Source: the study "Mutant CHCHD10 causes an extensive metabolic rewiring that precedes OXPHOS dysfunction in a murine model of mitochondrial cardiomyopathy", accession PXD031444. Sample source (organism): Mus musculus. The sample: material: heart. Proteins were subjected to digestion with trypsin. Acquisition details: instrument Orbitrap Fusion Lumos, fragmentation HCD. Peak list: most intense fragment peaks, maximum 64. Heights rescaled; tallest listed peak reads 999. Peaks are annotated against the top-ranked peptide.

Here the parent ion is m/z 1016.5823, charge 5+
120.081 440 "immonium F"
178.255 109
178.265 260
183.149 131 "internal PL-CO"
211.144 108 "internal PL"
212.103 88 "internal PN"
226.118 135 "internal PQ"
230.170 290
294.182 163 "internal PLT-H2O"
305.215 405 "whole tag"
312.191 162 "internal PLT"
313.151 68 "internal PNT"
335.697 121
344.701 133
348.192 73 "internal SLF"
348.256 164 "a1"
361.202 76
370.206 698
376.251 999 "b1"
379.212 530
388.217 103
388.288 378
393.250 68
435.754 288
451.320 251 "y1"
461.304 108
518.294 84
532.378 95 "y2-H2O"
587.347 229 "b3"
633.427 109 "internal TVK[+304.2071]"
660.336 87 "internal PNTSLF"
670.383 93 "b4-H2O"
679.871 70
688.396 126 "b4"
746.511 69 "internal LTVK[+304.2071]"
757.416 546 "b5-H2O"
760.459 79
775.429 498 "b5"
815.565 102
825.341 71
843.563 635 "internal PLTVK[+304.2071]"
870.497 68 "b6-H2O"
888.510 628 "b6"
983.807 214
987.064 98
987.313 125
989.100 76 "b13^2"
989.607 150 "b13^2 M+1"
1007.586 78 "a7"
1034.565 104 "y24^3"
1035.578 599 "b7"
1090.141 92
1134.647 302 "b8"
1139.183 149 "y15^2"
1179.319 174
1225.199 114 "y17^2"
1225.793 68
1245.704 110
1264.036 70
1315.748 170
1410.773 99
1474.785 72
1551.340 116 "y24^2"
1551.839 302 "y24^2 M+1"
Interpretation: [+304.2071]-APNTSLFVPLTVK[+304.2071]PQGPSADGDVGAELTRPLDK[+304.2071]NEVK[+304.2071] via the M+1 peak
Certainty: 85%
Modified residues: a TMTpro tag on the N-terminus, a TMTpro tag on K13, a TMTpro tag on K33 and a TMTpro tag on K37
Chemical formula: C202[13C]28H378N50[15N]8O68
Share of listed intensity explained: 63%
Bond coverage: 11 of 36
Order not shown by the fragments: P2-N3, P9-K13, P14-D20, G21-D22, V23-V36